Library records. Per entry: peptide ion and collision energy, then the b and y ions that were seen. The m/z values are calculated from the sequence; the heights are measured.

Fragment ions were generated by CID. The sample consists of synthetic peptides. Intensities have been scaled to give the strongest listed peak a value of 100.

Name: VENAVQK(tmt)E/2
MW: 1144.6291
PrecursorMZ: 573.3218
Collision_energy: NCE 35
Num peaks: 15
229.118 5 b2
343.161 7 b3
366.726 1 y4(2+)
402.245 2 y5(2+)
414.198 19 b4
459.266 37 y6(2+)
499.795 70 b7(2+)
505.318 52 y2
513.267 43 b5
523.788 7 y7(2+)
633.377 100 y3
641.325 18 b6
732.445 31 y4
803.482 8 y5
917.525 9 y6

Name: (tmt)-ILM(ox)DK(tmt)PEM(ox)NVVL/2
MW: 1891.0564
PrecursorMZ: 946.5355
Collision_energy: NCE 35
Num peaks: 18
343.254 4 b1
456.338 4 b2
586.859 9 b6(2+)
587.839 2 y8(2+)
603.374 5 b3
651.381 9 b7(2+)
718.401 41 b4
724.898 4 b8(2+)
781.920 16 b9(2+)
817.412 24 y7
831.454 53 b10(2+)
880.988 100 b11(2+)
1075.659 11 b5
1174.670 33 y8
1289.697 3 y9
1301.754 3 b7
1436.733 2 y10
1549.817 3 y11

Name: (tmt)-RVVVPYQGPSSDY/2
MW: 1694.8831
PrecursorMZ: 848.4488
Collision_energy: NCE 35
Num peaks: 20
386.271 3 b1
485.340 2 b2
536.329 4 b7(2+)
564.840 3 b8(2+)
568.225 7 y5
584.408 11 b3
613.366 2 b9(2+)
625.246 11 y6
656.882 2 b10(2+)
683.477 58 b4
700.398 6 b11(2+)
753.305 3 y7
757.912 100 b12(2+)
780.529 1 b5
916.368 2 y8
943.593 9 b6
1013.421 35 y9
1071.651 18 b7
1112.490 6 y10
1128.673 9 b8

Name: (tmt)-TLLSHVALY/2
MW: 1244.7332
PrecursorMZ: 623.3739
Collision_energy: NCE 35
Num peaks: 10
295.165 1 y2
391.242 26 b5(2+)
440.776 36 b6(2+)
476.295 100 b7(2+)
532.837 68 b8(2+)
557.386 2 b3
644.418 5 b4
781.477 6 b5
880.545 4 b6
951.582 2 b7

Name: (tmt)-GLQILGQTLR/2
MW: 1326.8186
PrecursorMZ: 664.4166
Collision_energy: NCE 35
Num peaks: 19
287.192 29 b1
288.203 9 y2
389.251 5 y3
400.276 34 b2
400.753 5 y7(2+)
464.782 1 y8(2+)
517.309 5 y4
528.334 73 b3
574.331 51 y5
641.418 100 b4
687.415 55 y6
754.502 100 b5
800.499 43 y7
811.524 30 b6
928.557 50 y8
939.582 45 b7
1040.630 32 b8
1041.641 36 y9
1153.714 22 b9

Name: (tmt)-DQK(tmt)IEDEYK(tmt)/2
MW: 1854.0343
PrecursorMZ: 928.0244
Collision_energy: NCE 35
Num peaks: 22
345.197 6 b1
376.276 9 y1
473.256 1 b2
536.824 2 b5(2+)
539.339 19 y2
594.337 5 b6(2+)
658.859 6 b7(2+)
668.382 66 y3
691.900 5 y7(2+)
740.390 3 b8(2+)
755.930 100 y8(2+)
783.409 12 y4
830.514 10 b3
912.451 7 y5
943.598 4 b4
1025.535 9 y6
1072.640 13 b5
1187.667 69 b6
1316.710 14 b7
1382.793 3 y7
1479.773 10 b8
1510.852 4 y8

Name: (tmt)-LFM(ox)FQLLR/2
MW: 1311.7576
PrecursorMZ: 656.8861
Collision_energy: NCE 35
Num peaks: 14
288.203 5 y2
343.254 85 b1
401.287 13 y3
485.763 2 y7(2+)
490.323 41 b2
529.346 8 y4
637.358 47 b3
676.414 32 y5
784.427 9 b4
823.449 48 y6
912.485 26 b5
970.518 100 y7
1025.569 27 b6
1138.653 33 b7

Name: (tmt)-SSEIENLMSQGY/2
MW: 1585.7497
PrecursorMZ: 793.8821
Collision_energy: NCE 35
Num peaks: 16
317.202 2 b1
367.161 9 y3
404.234 4 b2
454.193 40 y4
533.277 11 b3
585.234 38 y5
646.361 40 b4
698.318 11 y6
775.404 60 b5
812.361 11 y7
889.446 23 b6
941.403 13 y8
1002.531 68 b7
1054.487 9 y9
1133.571 100 b8
1220.603 21 b9

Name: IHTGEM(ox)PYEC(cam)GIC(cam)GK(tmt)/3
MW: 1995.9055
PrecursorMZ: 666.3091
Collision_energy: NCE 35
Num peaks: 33
251.150 1 b2
297.168 10 y3(2+)
353.710 2 y4(2+)
376.276 7 y1
382.220 2 y5(2+)
391.679 2 b7(2+)
433.297 42 y2
462.236 10 y6(2+)
473.210 2 b8(2+)
526.757 2 y7(2+)
537.732 4 b9(2+)
538.262 5 b5
593.328 100 y3
608.289 4 y8(2+)
617.747 8 b10(2+)
646.258 22 b11(2+)
656.815 18 y9(2+)
685.297 15 b6
702.800 64 b12(2+)
706.412 5 y4
730.333 4 y10(2+)
763.433 10 y5
782.815 32 b13(2+)
811.326 4 b14(2+)
823.365 1 y12(2+)
873.889 2 y13(2+)
923.464 5 y6
945.413 4 b8
1052.507 2 y7
1074.456 6 b9
1234.487 2 b10
1291.508 5 b11
1404.592 5 b12